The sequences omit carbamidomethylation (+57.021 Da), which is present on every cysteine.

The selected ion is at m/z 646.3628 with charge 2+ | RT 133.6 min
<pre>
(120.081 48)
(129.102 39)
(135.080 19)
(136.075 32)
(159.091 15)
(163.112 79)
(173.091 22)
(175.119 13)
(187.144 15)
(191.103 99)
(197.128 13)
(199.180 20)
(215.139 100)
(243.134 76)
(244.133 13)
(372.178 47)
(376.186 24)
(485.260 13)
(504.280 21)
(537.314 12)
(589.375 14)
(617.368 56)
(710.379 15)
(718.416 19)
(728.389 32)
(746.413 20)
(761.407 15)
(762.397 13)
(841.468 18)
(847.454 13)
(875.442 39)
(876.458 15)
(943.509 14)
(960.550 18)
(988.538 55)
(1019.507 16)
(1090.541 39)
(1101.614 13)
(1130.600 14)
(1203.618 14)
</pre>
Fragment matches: imm F at 120.081, y2-H2O at 173.091, y2 at 191.103, a2 at 215.139, b2 at 243.134, b3 at 372.178, internal-DFL at 376.186, b4 at 485.260, internal-IKDF at 504.280, b6-H2O at 710.379, b6 at 728.389, a7 at 847.454, b7 at 875.442, b8 at 988.538, b9 at 1101.614
ID: IEEIKDFLLTA
Confidence: confident
Mods: none; Monoisotopic mass: 1290.7071 Da; Error: +3.0 ppm; Intensity explained: 53%; Backbone bonds with an ion: 7 of 10; Source protein: Large ribosomal subunit protein eL38 (RPL38, P63173); Protein positions: 5-15; Taxon: Homo sapiens; Measured neutral mass: 1290.711 Da; Termini: one end was not made by the enzyme; Residues the ladder does not order: I1-E2, K5-D6, T10-A11

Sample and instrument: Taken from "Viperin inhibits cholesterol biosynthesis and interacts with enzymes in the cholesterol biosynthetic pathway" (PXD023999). Source organism: Homo sapiens. Conditions of this sample: strain: HEK293T; material: cells; genotype: 3x-FLAG-viperin overexpression; treatment: anti-FLAG pull-down; extract: anti-FLAG immunoprecipitation. Protease: trypsin. Fragmentation: HCD; instrument: Orbitrap Fusion.